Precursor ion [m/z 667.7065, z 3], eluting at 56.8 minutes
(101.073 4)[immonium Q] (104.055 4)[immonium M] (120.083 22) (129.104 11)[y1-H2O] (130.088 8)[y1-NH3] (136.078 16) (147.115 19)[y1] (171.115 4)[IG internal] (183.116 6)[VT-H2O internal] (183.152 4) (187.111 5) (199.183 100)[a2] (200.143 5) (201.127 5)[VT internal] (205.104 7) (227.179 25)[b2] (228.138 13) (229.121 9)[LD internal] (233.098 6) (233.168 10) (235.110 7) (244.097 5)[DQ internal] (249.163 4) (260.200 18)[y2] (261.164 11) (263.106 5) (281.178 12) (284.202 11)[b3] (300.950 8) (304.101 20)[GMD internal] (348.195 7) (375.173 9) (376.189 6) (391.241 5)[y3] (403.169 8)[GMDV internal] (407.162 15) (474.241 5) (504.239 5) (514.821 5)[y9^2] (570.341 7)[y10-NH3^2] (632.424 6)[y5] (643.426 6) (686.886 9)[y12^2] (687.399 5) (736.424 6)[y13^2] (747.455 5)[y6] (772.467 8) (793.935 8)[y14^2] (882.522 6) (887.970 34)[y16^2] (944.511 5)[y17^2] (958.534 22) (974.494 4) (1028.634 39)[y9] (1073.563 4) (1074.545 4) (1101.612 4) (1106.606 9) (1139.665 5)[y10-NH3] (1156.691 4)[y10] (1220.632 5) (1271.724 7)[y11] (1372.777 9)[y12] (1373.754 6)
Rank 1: IIGMDVTDQPALDKLMIK
Assignment confidence: 0.99
Molecular formula: C88H153N21O27S2
Monoisotopic mass: 2000.0686 Da
Error: +14.5 ppm
Intensity explained: 61%
Bonds covered: 14 of 17
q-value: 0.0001
Protein match: Enolase (eno, A0A1D2K5L8)
Location: 79-96
Organism: Brochothrix thermosphacta
Residues whose order the peaks leave open: P10-L12, K14-L15

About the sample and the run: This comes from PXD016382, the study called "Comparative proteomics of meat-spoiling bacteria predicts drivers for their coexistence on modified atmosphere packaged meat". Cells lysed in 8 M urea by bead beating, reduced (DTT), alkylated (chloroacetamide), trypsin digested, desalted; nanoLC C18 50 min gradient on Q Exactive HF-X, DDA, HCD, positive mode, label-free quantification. Sample conditions: material: bacterial cells; medium: meat simulation medium; time: exponential growth phase. The protease used was trypsin. MS2 spectra: HCD, acquired on Q Exactive HF-X.